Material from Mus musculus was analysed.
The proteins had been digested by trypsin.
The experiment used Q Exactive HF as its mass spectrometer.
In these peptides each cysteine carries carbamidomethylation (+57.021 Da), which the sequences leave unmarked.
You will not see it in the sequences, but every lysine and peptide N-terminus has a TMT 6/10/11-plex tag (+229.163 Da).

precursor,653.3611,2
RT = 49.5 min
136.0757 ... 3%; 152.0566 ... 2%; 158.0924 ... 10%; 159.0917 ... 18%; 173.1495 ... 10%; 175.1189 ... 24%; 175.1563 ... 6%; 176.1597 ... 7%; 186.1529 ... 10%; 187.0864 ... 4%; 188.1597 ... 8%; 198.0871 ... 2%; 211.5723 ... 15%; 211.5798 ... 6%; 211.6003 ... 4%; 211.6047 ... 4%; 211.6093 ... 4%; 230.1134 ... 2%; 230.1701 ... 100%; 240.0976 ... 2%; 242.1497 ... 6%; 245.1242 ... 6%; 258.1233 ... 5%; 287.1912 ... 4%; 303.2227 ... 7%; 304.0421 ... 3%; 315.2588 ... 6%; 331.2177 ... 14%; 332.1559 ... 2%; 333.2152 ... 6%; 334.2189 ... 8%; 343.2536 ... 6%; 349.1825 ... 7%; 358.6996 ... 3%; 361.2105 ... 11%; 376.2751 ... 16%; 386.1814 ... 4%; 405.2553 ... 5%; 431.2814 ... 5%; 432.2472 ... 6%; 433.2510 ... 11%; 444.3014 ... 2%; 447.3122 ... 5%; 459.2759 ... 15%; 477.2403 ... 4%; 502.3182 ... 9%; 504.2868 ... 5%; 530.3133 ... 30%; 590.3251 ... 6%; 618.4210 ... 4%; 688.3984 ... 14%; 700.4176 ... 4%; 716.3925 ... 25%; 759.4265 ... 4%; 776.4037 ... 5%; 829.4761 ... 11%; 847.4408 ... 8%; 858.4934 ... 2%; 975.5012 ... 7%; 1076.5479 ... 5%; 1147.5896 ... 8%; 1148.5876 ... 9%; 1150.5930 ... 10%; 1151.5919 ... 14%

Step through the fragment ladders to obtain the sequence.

The precursor has m/z 653.3611 and charge 2+, which gives a neutral mass of 1304.708 Da.

With water plus a proton (19.018) as the starting point, the y ladder from the C-terminus reads:
y1 175.1189: +156.1011 = R
y3 349.1825: +174.0636 = a mass that would fit S + S
y4 477.2403: +128.0578 = Q
y5 590.3251: +113.0848 = L/I
y6 776.4037: +186.0786 = W
y7 847.4408: +71.0371 = A
y8 975.5012: +128.0604 = Q
Gap between the last y ion and the whole peptide (MH+): 330.21 = T with the terminal +229.16

b series, N-terminal residue first, counted from a proton (1.007):
b1 331.2177: +330.2104 = T with the terminal +229.16
b2 459.2759: +128.0582 = Q
b3 530.3133: +71.0374 = A
b4 716.3925: +186.0792 = W
b5 829.4761: +113.0836 = L/I

So far the sequence reads TQAWLQ[gap 174.0636]R, with masses in place of the unread parts. Read L as L or I.

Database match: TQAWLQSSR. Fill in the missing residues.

174.0636 Da is SS, whose residues add up to 174.064.
Calculated mass 1304.704 Da; observed 1304.708 Da.

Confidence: 0.99
What each peak is: 175.1189 [y1], 349.1825 [y3], 477.2403 [y4], 590.3251 [y5], 776.4037 [y6], 847.4408 [y7], 975.5012 [y8], 331.2177 [b1], 459.2759 [b2], 530.3133 [b3], 716.3925 [b4], 829.4761 [b5], 158.0924 [y1-NH3], 245.1242 [y2-NH3], 332.1559 [y3-NH3], 303.2227 [a1], 431.2814 [a2], 502.3182 [a3], 688.3984 [a4], 386.1814 [int(QAW)], 159.0917 [imm W], 230.1701 [tag ion]